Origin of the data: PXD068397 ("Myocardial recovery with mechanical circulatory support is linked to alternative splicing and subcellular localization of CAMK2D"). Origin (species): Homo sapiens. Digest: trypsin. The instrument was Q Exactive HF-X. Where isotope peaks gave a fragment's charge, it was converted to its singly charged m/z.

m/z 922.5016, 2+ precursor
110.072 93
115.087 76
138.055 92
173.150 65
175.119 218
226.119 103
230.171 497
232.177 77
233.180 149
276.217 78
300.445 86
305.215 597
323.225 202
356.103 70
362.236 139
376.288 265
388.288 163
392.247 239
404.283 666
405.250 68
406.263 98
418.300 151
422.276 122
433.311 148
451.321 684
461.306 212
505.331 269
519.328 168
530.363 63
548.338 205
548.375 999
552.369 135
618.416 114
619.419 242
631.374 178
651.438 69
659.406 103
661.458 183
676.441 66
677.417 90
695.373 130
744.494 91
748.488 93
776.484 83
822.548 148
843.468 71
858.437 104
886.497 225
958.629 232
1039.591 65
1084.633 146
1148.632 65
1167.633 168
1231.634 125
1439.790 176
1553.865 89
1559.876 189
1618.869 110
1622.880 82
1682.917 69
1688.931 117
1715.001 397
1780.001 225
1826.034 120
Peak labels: no assignments
First choice: no reliable match
Precursor neutral mass: 1842.989 Da